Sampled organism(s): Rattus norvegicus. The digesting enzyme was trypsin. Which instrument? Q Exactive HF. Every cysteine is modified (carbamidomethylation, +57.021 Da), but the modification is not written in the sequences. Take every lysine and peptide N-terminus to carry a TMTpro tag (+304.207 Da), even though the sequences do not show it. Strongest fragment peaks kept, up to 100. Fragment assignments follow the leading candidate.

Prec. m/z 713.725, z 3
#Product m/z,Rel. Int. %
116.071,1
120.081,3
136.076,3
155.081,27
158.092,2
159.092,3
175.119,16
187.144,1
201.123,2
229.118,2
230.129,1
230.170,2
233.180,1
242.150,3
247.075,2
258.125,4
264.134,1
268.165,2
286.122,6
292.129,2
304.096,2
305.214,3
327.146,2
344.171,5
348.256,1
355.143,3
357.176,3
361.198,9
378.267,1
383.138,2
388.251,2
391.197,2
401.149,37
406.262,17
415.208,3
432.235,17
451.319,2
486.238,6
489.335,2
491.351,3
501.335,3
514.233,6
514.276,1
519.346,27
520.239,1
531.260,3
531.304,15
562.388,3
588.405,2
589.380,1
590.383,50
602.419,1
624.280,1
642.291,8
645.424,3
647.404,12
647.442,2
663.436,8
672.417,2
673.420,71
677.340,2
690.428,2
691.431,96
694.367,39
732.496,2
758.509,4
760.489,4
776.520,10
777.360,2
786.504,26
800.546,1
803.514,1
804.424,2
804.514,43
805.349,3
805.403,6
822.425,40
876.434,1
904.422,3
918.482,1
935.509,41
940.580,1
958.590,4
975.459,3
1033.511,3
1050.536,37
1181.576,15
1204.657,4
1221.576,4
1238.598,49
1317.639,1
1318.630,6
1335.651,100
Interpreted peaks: y1 +R at 175.119; y2 +W at 361.198; y3 +A at 432.235; y4 +V at 531.304; y5 +Y at 694.367; y6 +Q at 822.425; y7 +L at 935.509; y8 +D at 1050.536; y9 +M at 1181.576; y10 +G at 1238.598; y11 +P at 1335.651; b1 +T at 406.262; b2 +L at 519.346; b3 +A at 590.383; b4 +T at 691.431; b5 +L at 804.514; b7 +PG at 958.590; b9 +MD at 1204.657; y1-NH3 at 158.092; y2-NH3 at 344.171; y3-NH3 at 415.208; y4-NH3 at 514.276; y5-NH3 at 677.340; y6-NH3 at 805.403; y7-NH3 at 918.482; y8-NH3 at 1033.511; y10-NH3 at 1221.576; y11-H2O at 1317.639; y11-NH3 at 1318.630; b2-H2O at 501.335; b4-H2O at 673.420; b5-H2O at 786.504; b7-H2O at 940.580; a1 at 378.267; a2 at 491.351; a3 at 562.388; a4 at 663.436; a5 at 776.520; PG internal at 155.081; DL-CO internal at 201.123; DL internal at 229.118; AW-CO internal at 230.129; LQ internal at 242.150; MD internal at 247.075; AW internal at 258.125; QY-CO internal at 264.134; LPG internal at 268.165; PGM internal at 286.122; QY internal at 292.129; GMD internal at 304.096; DLQ internal at 357.176; QYV internal at 391.197; PGMD internal at 401.149; PGMDL internal at 514.233; DLQY internal at 520.239; PGMDLQ internal at 642.291; immonium Y at 136.076; immonium W at 159.092; tag ion at 305.214
Likeliest peptide: TLATLPGMDLQYVAWR
Certainty: 99%
Bonds covered: 15 of 15
Order not shown by the fragments: none